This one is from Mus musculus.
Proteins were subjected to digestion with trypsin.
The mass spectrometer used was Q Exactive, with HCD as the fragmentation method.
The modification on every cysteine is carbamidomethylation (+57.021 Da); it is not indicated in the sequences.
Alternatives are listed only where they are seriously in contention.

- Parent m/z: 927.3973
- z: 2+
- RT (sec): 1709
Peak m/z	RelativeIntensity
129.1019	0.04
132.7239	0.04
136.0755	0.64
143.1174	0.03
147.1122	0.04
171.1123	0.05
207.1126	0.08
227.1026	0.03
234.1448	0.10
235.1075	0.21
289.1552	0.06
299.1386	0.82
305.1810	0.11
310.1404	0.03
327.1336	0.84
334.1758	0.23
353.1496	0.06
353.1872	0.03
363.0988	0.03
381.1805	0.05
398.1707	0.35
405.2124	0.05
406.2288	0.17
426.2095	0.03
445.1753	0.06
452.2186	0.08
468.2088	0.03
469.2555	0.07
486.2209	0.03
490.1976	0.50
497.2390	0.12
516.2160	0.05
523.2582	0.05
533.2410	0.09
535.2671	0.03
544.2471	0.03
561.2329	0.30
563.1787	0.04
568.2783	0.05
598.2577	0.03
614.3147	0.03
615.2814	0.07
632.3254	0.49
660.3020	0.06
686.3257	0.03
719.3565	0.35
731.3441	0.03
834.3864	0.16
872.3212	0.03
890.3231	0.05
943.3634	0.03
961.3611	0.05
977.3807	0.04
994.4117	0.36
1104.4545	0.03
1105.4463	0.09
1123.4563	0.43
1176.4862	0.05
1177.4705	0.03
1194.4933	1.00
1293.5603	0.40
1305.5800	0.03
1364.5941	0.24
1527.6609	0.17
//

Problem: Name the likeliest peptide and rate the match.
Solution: YYYAVAECDSPETASK
Confidence: confident

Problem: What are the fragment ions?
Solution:
129.1019  y1-H2O
136.0755  Y immonium
143.1174  AV-CO internal
147.1122  y1
171.1123  AV internal
207.1126  YA-CO internal
227.1026  PE internal
234.1448  y2
235.1075  YA internal
299.1386  a2
305.1810  y3
327.1336  b2
334.1758  YAV internal
363.0988  CDS internal
398.1707  YYA internal
405.2124  YAVA internal
406.2288  y4
486.2209  PETAS internal
490.1976  b3
497.2390  YYAV internal
533.2410  a4
535.2671  y5
561.2329  b4
614.3147  y6-H2O
632.3254  y6
660.3020  b5
719.3565  y7
731.3441  b6
834.3864  y8
977.3807  y9-NH3
994.4117  y9
1105.4463  y10-H2O
1123.4563  y10
1176.4862  y11-H2O
1177.4705  y11-NH3
1194.4933  y11
1293.5603  y12
1364.5941  y13
1527.6609  y14

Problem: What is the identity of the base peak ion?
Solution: The identity of the m/z 1194.4933 peak is y11: the last 11 residues (AECDSPETASK), charge 1+.

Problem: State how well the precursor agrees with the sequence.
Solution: Calculated m/z: 927.3985; error: -1.3 ppm.